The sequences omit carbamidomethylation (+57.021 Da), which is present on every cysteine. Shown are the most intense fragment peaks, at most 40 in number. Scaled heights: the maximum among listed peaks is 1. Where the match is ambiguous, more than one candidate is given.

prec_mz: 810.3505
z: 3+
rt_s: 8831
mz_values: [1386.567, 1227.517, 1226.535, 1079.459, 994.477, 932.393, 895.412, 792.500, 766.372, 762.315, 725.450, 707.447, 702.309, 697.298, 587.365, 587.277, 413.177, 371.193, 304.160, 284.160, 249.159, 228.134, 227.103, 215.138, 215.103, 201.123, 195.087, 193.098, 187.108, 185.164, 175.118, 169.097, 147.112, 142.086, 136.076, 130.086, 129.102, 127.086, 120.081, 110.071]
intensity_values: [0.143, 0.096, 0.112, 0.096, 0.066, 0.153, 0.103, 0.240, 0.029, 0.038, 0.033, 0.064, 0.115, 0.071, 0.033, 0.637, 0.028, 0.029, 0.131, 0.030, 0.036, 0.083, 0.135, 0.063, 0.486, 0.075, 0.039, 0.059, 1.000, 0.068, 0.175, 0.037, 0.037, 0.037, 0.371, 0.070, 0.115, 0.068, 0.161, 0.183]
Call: DVVGYN(deam)SLGHCFFTEDGPEER [probable]
Modifications: deamidation on N6; Calculated mass: 2428.0278 Da; Precursor error: +0.8 ppm; Protein: Cell migration-inducing and hyaluronan-binding protein (CEMIP, Q8WUJ3); Precursor neutral mass: 2428.030 Da; Stretches of unproven order: D1-V2, V3-G4, Y5-G9, T14-E15, G17-E19
Labelled peaks:
175.118: y1
304.160: y2
587.277: y5
702.309: y6
932.393: y8
1079.459: y9
1226.535: y10
1386.567: y11
762.315: y12++
215.103: b2
371.193: b4
187.108: a2
195.087: internal-GH
201.123: internal-SL
227.103: internal-PE
110.071: Imm-H
120.081: Imm-F
136.076: Imm-Y

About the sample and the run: Source species: Homo sapiens. Sample details: material: fibroblast cells; treatment: interleukin 1-beta; extract: nuclear protein fraction; method: data-dependent LC-MS/MS, Q Exactive, label-free. For digestion, trypsin was used. Fragmentation type: HCD.